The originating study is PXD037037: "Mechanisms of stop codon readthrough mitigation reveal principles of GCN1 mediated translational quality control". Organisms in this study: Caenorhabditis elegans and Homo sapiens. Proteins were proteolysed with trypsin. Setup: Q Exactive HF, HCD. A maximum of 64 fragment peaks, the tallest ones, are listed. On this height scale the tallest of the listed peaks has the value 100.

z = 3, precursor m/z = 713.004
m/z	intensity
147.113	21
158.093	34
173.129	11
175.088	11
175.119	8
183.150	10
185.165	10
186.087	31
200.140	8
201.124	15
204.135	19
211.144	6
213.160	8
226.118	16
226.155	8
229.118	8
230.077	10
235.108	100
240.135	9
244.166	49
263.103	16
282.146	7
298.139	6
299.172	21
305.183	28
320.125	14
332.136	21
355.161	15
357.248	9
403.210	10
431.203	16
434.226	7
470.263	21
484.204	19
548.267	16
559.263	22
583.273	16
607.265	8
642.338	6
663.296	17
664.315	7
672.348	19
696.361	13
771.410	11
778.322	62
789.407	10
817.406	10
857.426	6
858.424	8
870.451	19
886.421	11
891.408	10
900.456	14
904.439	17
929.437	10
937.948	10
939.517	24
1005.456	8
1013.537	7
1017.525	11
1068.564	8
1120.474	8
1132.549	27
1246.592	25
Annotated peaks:
| m/z | ion |
|---|---|
| 147.113 | y1 +K |
| 204.135 | y2 +G |
| 305.183 | y3 +T |
| 434.226 | y4 +E |
| 548.267 | y5 +N |
| 663.296 | y6 +D |
| 778.322 | y7 +D |
| 891.408 | y8 +I |
| 1005.456 | y9 +N |
| 1120.474 | y10 +D |
| 937.948 | y17 2+ |
| 263.103 | b2 +DF |
| 320.125 | b3 +G |
| 607.265 | b5 +MR |
| 817.406 | b7 +PI |
| 904.439 | b8 +S |
| 1017.525 | b9 +L |
| 1132.549 | b10 +D |
| 1246.592 | b11 +N |
| 929.437 | y17-NH3 2+ |
| 886.421 | b8-H2O |
| 235.108 | a2 |
| 789.407 | a7 |
| 173.129 | internal IS-CO |
| 183.150 | internal PI-CO |
| 201.124 | internal IS |
| 211.144 | internal PI |
| 229.118 | internal LD |
| 230.077 | internal DN |
Candidate peptides: {"DFGMRPISLDNIDDNETGK": 0.99}
Modifications: none; Molecular formula: C89H141N25O34S; Monoisotopic mass: 2135.9793 Da; Share of listed intensity explained: 50%; Cleavages seen: 15 of 18; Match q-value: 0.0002; Protein: NOmpA Homolog (Drosophila nompA: no mechanoreceptor potential A) (noah-1, Q8T3B7); Residues: 687-705; Organism: Caenorhabditis elegans